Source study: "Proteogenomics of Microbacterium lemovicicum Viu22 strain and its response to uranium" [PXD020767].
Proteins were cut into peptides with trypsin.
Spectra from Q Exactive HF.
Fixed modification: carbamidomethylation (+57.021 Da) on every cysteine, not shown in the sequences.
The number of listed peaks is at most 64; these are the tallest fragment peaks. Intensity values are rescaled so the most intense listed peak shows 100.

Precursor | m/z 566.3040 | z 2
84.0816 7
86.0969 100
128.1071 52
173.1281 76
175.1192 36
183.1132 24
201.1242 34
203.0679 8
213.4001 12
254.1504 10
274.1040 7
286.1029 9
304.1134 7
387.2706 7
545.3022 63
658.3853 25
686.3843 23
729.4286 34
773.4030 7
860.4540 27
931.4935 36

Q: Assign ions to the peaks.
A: 175.1192: y1; 545.3022: y5; 658.3853: y6; 729.4286: y7; 931.4935: y9; 201.1242: b2; 183.1132: b2-H2O; 173.1281: a2; 203.0679: int. SD; 274.1040: int. SDA; 286.1029: int. TSD-H2O; 304.1134: int. TSD; 86.0969: immonium L/I

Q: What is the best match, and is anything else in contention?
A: VTSDALGEIAR
Posterior probability: 99%

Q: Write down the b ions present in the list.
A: b2.

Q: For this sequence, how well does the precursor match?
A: Error +0.3 ppm vs. calculated m/z 566.3039.